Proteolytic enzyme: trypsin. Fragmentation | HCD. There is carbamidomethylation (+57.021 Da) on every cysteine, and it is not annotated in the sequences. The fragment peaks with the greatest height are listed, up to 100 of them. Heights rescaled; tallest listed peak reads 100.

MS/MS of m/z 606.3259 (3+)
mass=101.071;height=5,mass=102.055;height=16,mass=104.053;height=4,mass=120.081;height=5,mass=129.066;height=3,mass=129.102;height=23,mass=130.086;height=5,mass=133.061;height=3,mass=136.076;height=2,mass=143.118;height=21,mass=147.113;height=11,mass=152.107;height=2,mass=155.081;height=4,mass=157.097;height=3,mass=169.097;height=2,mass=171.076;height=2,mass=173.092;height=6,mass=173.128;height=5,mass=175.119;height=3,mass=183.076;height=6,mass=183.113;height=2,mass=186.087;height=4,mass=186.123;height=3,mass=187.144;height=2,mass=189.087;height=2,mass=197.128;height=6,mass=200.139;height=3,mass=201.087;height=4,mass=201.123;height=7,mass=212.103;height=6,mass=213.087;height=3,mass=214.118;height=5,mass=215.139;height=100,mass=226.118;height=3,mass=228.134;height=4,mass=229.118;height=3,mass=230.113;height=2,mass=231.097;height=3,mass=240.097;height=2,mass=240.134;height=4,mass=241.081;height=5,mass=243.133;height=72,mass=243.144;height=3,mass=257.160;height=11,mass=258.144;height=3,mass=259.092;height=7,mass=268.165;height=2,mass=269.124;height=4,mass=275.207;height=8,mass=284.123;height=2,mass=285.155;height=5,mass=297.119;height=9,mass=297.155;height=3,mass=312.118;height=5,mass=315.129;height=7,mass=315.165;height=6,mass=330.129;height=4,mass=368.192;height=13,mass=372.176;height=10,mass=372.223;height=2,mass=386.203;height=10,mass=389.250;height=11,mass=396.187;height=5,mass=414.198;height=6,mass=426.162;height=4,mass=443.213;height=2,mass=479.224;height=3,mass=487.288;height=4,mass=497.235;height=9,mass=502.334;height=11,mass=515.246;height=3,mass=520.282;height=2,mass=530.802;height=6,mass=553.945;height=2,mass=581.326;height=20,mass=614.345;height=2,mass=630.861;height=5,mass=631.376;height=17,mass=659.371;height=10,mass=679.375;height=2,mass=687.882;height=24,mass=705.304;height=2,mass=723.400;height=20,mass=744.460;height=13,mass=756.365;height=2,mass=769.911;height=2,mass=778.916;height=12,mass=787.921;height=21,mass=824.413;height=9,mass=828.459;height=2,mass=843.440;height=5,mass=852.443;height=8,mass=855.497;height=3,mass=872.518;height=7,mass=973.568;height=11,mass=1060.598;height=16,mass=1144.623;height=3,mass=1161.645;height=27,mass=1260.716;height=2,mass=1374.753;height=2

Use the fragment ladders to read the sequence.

Taking the precursor at m/z 606.3259 with its charge of 3+, we get a neutral mass of 1815.956 Da.

Take water plus a proton (19.018) as the start and read the y series from the C-terminus:
y1 147.113: +128.095 = K
y2 275.207: +128.094 = K
y3 389.250: +114.043 = N
y4 502.334: +113.084 = L/I
y5 631.376: +129.042 = E
y6 744.460: +113.084 = L/I
y7 872.518: +128.058 = Q
y8 973.568: +101.050 = T
y9 1060.598: +87.030 = S
y10 1161.645: +101.047 = T
y11 1260.716: +99.071 = V
y? 1374.753: +114.037 = tentatively N, or G + G
Last y ion to whole peptide (MH+): 442.21 = a gap, not read here

Reading from the N-terminal end, the b series starts at a proton (1.007):
b2 243.133: +242.126 = a gap that could be E + L/I, or K + N
b3 372.176: +129.043 = E
b4 443.213: +71.037 = A

The steps fix (242.126 Da)EA(114.037 Da)VTSTQLELNKK, where a mass stands for residues that they leave open. I and L are not distinguished.

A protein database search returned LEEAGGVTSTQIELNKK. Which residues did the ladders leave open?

The gap of 242.126 is LE, calculated 242.127.
The gap of 114.037 is GG, calculated 114.043.
The peptide's calculated mass is 1815.958 Da.

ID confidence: 99%
What each peak is: a2 at 215.14, b2 at 243.13, y10 at 1161.65, y13(2+) at 687.88, y1-H2O at 129.10, y15(2+) at 787.92, y10(2+) at 581.33, y14(2+) at 723.40, y5 at 631.38, y9 at 1060.60, imm E at 102.06, y6 at 744.46, y15-H2O(2+) at 778.92, y4 at 502.33, y8 at 973.57, y3 at 389.25, y1 at 147.11, b3 at 372.18, y12(2+) at 659.37, y2 at 275.21, y16(2+) at 852.44, int. VT at 201.12, int. EE at 259.09, y7 at 872.52, int. EAGG at 315.13, y9(2+) at 530.80, int. TQ-H2O at 212.10, int. GGVT at 315.17, int. EA-CO at 173.09, int. EA-H2O at 183.08, int. VT-CO at 173.13, y11(2+) at 630.86, int. EEA-H2O at 312.12, y1-NH3 at 130.09, y16-H2O(2+) at 843.44, imm Q at 101.07, int. EE-H2O at 241.08, int. GGV at 214.12, int. AGGV at 285.16, int. LN at 228.13, int. EA at 201.09, int. EEA at 330.13, int. AGG at 186.09, int. GVT-H2O at 240.13, y8(2+) at 487.29, int. LN-CO at 200.14, int. EE-CO at 231.10, int. AG at 129.07, y7-NH3 at 855.50, int. GVT at 258.14, int. NK at 243.14, y10-NH3 at 1144.62, int. GV at 157.10, y5-NH3 at 614.35, y3-NH3 at 372.22, y13 at 1374.75, int. VT-H2O at 183.11, int. TS-H2O at 171.08, int. TS at 189.09, b4 at 443.21, y13-NH3(2+) at 679.38, int. TQ at 230.11, y11 at 1260.72